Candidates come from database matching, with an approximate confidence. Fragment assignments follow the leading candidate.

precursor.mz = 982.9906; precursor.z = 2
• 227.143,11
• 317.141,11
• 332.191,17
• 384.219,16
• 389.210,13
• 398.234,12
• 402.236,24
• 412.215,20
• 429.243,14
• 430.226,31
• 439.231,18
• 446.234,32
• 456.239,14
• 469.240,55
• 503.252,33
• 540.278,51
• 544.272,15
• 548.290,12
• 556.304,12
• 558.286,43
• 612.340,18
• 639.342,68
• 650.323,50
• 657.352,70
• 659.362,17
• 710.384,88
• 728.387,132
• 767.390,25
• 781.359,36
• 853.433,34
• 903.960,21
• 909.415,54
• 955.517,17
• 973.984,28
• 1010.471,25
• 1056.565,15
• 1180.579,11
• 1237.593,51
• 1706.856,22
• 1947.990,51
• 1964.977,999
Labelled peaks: 332.191 y3, 389.210 y4, 446.234 y5, 503.252 y6, 650.323 y7, 781.359 y8, 909.415 y10, 1010.471 y11, 1180.579 y13, 1237.593 y14, 853.433 y20 2+, 903.960 y21 2+, 317.141 b4, 430.226 b5, 558.286 b7, 657.352 b8, 728.387 b9, 955.517 b12, 1056.565 b13, 412.215 b5-H2O, 469.240 b6-H2O, 540.278 b7-H2O, 639.342 b8-H2O, 710.384 b9-H2O, 767.390 b10-H2O, 973.984 precursor-H2O 2+, 1964.977 precursor
Putative IDs:
- TGTGIGAVAGGLTGAMFGGGNAK (confident)
Mods: none; Chemical formula: C83H137N25O28S; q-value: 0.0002; Source protein: 17 kDa surface antigen (Amuc_1310, B2URP9); Taxon: Akkermansia muciniphila; Termini: one end was not made by the enzyme; Order not fixed by the main ion series: T1-G2, G6-A7, G11-L12, G14-A15, N21-K23

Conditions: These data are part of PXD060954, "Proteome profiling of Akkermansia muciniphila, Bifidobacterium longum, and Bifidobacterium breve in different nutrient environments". The material is from Akkermansia muciniphila ATCC BAA-835. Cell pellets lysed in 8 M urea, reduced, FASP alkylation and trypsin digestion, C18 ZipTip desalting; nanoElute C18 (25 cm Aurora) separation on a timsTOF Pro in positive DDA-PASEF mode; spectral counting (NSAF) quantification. Sample conditions: strain: ATCC BAA-835; treatment: monoculture; medium: BHI base medium; material: cell pellet; time: 24 h. The enzyme used for digestion was trypsin. The mass spectrometer used for acquisition was timsTOF Pro.